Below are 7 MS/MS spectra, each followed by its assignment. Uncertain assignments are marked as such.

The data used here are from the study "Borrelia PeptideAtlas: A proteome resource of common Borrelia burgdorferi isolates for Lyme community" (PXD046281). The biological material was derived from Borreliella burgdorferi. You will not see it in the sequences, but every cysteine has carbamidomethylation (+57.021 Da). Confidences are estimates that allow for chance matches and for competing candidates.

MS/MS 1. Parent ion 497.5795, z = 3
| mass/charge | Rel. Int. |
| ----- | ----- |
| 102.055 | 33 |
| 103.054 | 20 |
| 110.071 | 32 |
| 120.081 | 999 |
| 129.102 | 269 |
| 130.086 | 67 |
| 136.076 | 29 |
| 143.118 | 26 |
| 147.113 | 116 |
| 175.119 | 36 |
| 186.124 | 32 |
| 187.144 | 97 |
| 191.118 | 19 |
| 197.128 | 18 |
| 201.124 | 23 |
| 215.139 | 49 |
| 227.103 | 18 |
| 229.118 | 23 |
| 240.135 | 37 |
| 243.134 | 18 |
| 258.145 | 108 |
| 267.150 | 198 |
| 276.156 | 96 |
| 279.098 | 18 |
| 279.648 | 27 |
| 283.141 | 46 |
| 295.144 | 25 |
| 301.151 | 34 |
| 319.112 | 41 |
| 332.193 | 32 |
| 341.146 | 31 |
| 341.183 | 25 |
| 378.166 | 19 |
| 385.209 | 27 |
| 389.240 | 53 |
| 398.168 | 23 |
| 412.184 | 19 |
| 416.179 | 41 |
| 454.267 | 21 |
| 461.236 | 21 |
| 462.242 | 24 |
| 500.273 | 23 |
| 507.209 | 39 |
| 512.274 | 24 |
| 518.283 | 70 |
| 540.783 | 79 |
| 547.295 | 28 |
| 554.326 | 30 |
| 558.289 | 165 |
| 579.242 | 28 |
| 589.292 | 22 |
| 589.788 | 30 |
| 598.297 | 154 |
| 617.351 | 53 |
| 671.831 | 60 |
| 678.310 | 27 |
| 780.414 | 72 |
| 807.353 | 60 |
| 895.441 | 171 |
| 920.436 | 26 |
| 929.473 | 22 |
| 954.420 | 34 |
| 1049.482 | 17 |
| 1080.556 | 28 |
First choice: FFN(deam)GKDYVEIEK as its M+1 isotope, 0.99
Fragment annotation:
- y1+, 147.113
- y2+, 276.156
- y3+, 389.240
- y4+, 518.283
- y5+, 617.351
- y6+, 780.414
- y7+, 895.441
- y8++, 512.274
- y9+, 1080.556
- y9++, 540.783
- y10++, 598.297
- y11++, 671.831
- b2+, 295.144
- y1-H2O+, 129.102
- y1-NH3+, 130.086
- y2-H2O+, 258.145
- y4-H2O+, 500.273
- y10-H2O++, 589.292
- y10-NH3++, 589.788
- a2+, 267.150
- int GK, 186.124
- int VE-CO, 201.124
- int EI-CO, 215.139
- int VE, 229.118
- int EI, 243.134
- int DY, 279.098
- int N(deam)GK, 301.151
- int DYV, 378.166
- int N(deam)GKD, 416.179
- int DYVE, 507.209
- E immonium, 102.055
- F immonium, 120.081
- Y immonium, 136.076

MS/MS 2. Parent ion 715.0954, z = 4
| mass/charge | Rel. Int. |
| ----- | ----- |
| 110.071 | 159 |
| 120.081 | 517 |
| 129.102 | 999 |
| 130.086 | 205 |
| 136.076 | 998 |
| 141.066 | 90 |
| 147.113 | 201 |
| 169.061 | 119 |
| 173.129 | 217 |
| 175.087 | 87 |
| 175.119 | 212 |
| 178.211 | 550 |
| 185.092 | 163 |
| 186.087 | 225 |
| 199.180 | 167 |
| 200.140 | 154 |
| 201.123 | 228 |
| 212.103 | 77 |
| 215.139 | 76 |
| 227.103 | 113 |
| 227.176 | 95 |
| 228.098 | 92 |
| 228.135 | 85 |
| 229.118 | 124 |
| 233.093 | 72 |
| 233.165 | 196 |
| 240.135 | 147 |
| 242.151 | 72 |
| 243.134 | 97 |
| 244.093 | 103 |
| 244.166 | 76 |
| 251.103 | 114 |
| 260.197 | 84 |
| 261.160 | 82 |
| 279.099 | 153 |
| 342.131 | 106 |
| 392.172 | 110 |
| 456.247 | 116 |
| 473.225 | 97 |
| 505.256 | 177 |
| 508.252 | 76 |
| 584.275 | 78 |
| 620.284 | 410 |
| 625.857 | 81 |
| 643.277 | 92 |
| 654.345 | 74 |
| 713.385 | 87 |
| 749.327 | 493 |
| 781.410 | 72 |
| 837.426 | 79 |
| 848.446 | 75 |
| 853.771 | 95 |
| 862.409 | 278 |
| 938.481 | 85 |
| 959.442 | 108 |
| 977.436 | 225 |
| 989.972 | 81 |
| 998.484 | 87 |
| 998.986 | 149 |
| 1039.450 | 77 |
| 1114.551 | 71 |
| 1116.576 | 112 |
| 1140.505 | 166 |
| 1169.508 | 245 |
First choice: no reliable match

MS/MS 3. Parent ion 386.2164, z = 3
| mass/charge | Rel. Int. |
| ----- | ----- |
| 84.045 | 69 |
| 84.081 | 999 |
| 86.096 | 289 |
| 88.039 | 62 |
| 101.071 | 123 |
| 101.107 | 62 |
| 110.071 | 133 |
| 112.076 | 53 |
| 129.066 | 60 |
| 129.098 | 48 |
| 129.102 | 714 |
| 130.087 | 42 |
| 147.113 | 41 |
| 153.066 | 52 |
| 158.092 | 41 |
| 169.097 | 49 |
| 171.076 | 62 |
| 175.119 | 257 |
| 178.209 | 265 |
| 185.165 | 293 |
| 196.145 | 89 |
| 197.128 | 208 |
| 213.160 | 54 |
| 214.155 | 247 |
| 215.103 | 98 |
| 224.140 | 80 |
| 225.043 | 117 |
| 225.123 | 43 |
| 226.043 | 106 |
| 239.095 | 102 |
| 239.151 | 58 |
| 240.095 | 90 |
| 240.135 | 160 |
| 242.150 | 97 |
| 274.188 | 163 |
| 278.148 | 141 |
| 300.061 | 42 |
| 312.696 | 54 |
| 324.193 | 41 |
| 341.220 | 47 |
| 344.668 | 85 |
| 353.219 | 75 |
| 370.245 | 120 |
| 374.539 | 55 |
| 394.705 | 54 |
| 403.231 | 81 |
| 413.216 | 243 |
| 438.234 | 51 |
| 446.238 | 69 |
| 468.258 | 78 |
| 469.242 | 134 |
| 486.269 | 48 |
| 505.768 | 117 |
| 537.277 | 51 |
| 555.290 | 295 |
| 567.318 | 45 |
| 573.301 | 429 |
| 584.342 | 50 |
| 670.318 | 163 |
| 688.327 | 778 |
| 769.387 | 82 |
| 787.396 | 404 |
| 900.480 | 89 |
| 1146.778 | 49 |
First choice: no confident match

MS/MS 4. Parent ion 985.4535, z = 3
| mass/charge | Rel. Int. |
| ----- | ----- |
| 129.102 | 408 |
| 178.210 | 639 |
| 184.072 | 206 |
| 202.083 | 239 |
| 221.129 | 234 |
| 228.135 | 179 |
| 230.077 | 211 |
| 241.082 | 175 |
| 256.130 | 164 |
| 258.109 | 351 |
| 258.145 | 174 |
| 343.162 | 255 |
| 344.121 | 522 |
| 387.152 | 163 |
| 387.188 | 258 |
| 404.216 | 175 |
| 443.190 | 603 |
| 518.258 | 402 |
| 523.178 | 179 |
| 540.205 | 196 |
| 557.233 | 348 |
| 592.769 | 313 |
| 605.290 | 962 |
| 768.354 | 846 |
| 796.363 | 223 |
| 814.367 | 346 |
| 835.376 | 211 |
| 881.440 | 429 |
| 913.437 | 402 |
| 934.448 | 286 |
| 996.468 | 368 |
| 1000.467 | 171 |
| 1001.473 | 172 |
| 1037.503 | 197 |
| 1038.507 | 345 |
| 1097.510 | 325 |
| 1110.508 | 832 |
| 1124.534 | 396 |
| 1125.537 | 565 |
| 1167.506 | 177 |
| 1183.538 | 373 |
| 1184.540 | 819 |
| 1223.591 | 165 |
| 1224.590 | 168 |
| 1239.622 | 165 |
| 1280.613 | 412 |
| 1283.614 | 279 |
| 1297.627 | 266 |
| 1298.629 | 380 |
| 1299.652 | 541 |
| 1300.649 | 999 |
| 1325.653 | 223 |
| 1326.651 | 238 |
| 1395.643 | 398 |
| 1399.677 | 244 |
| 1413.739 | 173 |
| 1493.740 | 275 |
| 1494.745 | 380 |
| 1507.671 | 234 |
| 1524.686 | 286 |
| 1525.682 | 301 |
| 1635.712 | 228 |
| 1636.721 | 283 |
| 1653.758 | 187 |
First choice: not identified

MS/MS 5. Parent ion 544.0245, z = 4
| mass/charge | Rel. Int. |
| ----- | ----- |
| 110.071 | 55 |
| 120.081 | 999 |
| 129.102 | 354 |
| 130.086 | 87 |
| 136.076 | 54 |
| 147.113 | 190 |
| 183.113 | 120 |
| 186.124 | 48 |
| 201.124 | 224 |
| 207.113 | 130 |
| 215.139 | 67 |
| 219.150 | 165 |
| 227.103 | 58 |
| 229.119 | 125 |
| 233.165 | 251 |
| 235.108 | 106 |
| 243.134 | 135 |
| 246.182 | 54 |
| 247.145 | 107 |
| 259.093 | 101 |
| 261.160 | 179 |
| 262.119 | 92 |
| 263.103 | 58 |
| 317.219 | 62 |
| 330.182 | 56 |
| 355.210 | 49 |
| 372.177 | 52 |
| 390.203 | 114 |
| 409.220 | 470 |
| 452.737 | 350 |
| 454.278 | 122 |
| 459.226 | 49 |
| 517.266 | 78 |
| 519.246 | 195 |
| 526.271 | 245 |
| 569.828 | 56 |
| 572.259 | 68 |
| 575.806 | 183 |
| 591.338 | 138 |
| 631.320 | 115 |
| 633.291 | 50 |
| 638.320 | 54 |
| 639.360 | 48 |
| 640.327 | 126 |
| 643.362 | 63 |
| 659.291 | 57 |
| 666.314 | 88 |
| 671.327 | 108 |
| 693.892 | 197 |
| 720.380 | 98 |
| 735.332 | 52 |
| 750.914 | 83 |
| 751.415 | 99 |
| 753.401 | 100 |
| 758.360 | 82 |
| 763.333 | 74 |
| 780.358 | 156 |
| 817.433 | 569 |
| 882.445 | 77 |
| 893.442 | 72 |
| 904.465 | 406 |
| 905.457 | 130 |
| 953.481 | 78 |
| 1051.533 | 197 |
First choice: FLEEFNLEVFSPEHHAVK as its M+1 isotope, 0.90
Fragment annotation:
- y1+, 147.113
- y2+, 246.182
- y3+, 317.219
- y4+, 454.278
- y5+, 591.338
- y6+, 720.380
- y7+, 817.433
- y7++, 409.220
- y8+, 904.465
- y8++, 452.737
- y9+, 1051.533
- y9++, 526.271
- y10++, 575.806
- y11++, 640.327
- b2+, 261.160
- b3+, 390.203
- b4+, 519.246
- b5+, 666.314
- b6+, 780.358
- b7+, 893.442
- y1-H2O+, 129.102
- y1-NH3+, 130.086
- y9-H2O++, 517.266
- y11-H2O++, 631.320
- b6-NH3+, 763.333
- a2+, 233.165
- a5+, 638.320
- int EV-CO, 201.124
- int FS-CO, 207.113
- int LE-CO, 215.139
- int VF-CO, 219.150
- int PE, 227.103
- int EV, 229.119
- int FS, 235.108
- int LE, 243.134
- int VF, 247.145
- int EE, 259.093
- int FN, 262.119
- int LEE, 372.177
- int PEHHA, 572.259
- int PEHHAV, 671.327
- H immonium, 110.071
- F immonium, 120.081
- y8+ isotope, 905.457

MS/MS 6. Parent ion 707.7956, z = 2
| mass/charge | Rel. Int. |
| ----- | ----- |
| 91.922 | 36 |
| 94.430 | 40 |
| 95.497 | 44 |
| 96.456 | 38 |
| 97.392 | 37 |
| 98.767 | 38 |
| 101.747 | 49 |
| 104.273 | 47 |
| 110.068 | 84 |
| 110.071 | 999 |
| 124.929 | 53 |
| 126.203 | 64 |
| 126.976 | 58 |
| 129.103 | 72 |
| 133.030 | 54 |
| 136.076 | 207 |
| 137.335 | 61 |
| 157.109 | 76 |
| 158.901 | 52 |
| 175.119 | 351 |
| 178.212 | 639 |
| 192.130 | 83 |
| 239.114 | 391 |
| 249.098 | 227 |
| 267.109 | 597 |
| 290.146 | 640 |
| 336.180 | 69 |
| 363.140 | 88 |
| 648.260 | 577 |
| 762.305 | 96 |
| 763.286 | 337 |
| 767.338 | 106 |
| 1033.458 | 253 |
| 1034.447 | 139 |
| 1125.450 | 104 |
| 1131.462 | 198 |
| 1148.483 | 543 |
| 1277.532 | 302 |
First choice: HENGTIN(deam)GEGDDR, 0.98
Fragment annotation:
- y1+, 175.119
- y2+, 290.146
- y6+, 648.260
- y7+, 763.286
- y10+, 1034.447
- y11+, 1148.483
- y12+, 1277.532
- b2+, 267.109
- b7+, 767.338
- b11+, 1125.450
- y1-H2O+, 157.109
- y11-NH3+, 1131.462
- b2-H2O+, 249.098
- b3-H2O+, 363.140
- a2+, 239.114
- H immonium, 110.071

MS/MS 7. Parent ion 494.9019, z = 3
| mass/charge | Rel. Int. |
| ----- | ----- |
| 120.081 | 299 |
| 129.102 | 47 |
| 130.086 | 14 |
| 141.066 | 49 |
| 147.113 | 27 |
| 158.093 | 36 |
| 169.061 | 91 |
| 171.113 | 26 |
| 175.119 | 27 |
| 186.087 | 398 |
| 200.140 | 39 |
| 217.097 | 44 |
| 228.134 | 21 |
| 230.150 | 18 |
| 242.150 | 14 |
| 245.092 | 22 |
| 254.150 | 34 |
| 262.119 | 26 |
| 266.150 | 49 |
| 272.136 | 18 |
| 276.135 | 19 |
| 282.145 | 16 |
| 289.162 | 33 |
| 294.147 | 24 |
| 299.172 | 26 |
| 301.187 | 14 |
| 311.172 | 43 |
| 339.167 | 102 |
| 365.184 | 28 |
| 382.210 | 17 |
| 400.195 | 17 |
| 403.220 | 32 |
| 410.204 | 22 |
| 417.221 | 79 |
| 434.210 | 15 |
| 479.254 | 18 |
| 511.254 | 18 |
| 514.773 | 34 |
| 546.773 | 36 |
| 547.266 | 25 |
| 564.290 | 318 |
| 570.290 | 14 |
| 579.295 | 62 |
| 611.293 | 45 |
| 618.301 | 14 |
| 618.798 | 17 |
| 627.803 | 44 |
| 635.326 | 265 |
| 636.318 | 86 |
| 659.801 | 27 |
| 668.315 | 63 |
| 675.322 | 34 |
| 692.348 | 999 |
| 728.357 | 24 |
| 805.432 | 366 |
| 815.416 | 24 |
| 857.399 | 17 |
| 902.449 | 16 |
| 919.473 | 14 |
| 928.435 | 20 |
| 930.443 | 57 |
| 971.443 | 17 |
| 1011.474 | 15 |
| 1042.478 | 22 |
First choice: no peptide assigned